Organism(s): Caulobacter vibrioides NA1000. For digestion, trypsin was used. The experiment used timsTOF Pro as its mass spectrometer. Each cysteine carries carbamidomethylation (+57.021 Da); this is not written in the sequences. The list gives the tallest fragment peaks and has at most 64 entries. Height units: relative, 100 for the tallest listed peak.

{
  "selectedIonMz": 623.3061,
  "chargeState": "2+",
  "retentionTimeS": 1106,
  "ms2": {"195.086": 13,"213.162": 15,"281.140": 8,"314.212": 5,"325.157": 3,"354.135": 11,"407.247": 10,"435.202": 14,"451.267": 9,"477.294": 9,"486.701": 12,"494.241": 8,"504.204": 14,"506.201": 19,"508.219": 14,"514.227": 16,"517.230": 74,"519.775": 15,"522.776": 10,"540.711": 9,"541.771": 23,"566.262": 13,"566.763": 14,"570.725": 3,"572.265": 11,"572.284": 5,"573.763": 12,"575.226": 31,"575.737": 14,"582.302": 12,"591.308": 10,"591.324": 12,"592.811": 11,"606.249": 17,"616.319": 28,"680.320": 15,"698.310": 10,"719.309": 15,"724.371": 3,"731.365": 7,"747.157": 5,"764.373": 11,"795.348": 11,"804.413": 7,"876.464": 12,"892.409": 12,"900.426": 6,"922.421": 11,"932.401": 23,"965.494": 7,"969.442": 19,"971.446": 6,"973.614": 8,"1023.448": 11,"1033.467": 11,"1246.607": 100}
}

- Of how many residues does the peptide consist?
  Length: 10 residues.

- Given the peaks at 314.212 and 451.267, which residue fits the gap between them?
  The interval measures 137.055 and matches histidine (H), residue mass 137.059.

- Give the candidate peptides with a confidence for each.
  {"VITHDWM[Oxidation]ATR": "99%"}

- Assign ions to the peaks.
  213.162 (b(2)+), 314.212 (b(3)+), 451.267 (b(4)+), 494.241 (y(4)+), 508.219 (y(8)-H2O++), 517.230 (y(8)++), 541.771 (y(9)-CH4SO++), 573.763 (y(9)++), 591.308 (prec-CH4SO++), 616.319 (y(5)-CH4SO+), 680.320 (y(5)+), 795.348 (y(6)+), 932.401 (y(7)+), 1033.467 (y(8)+)

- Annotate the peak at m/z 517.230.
  m/z 517.230: y(8)++, the last 8 residues (THDWMATR), charge 2+.

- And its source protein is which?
  Dihydroorotase (CCNA_00392, A0A0H3C5S1), residues 387 to 396.